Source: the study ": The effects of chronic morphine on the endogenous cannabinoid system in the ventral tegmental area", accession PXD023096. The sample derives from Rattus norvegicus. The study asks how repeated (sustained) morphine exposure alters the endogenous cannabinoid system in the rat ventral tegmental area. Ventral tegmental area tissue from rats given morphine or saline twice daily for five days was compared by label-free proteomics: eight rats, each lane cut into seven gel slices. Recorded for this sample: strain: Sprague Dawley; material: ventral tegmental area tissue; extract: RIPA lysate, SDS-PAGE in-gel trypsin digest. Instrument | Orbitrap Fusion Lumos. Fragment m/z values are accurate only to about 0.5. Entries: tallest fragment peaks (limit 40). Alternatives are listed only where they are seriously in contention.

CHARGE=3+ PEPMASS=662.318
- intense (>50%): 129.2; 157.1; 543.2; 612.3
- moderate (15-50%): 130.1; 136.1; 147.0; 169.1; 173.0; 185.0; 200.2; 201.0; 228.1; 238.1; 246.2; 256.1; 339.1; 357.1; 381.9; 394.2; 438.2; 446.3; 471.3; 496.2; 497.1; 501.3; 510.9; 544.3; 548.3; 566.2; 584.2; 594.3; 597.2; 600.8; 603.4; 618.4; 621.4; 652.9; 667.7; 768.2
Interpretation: SPATVKS(ph)PVEAKS(ph)PAEVK
Assignment confidence: 0.75
Other candidates: SPAT(ph)VKSPVEAKS(ph)PAEVK - 0.20
The fragments leave the site open.
Protein match: Neurofilament heavy polypeptide (Nefh, P16884); Residues: 648-665; Taxon: Rattus norvegicus; Neutral mass: 1983.932 Da
Fragment annotation (first sequence): 147.0: y1, 157.1: a2, 185.0: b2, 228.1: a3 or y2-H2O, 246.2: y2, 256.1: b3, 339.1: b4-H2O, 357.1: b4, 438.2: b5-H2O, 446.3: y4, 543.2: y5, 566.2: b6-H2O or b11-NH3 2+, 584.2: b6, 612.3: y6-H3PO4